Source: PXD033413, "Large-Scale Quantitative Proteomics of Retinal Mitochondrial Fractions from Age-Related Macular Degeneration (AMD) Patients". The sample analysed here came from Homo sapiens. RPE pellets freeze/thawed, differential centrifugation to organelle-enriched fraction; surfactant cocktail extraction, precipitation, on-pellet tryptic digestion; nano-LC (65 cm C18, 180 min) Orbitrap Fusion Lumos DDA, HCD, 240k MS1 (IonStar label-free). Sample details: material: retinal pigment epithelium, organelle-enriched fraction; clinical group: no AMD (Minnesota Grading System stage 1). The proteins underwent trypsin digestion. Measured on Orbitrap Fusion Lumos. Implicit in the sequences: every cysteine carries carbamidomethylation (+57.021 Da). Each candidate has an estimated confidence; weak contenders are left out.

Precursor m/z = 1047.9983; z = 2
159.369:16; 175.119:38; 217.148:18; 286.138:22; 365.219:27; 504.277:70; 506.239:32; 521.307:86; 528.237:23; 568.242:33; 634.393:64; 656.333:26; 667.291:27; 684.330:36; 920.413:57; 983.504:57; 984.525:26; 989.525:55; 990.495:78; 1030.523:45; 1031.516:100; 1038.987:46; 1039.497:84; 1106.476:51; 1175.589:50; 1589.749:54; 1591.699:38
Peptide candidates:
1) DAYRPTTDADKIEDEVTR (confidence 0.90)
Modifications: none
Molecular formula: C87H139N25O35
Monoisotopic mass: 2093.9865 Da
Error: -2.1 ppm
Share of listed intensity explained: 52%
Bonds covered: 6 of 17
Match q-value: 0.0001
Neutral mass: 2093.982 Da
Labelled peaks:
159.369:16 = ?; 175.119:38 = y(1); 217.148:18 = ?; 286.138:22 = ?; 365.219:27 = ?; 504.277:70 = y(4); 506.239:32 = b(4); 521.307:86 = ?; 528.237:23 = ?; 568.242:33 = ?; 634.393:64 = ?; 656.333:26 = ?; 667.291:27 = ?; 684.330:36 = ?; 920.413:57 = b(8); 983.504:57 = ?; 984.525:26 = ?; 989.525:55 = y(8); 990.495:78 = y(17)++; 1030.523:45 = ?; 1031.516:100 = ?; 1038.987:46 = prec-H2O++; 1039.497:84 = prec-NH3++; 1106.476:51 = b(10); 1175.589:50 = y(10); 1589.749:54 = y(14); 1591.699:38 = b(14)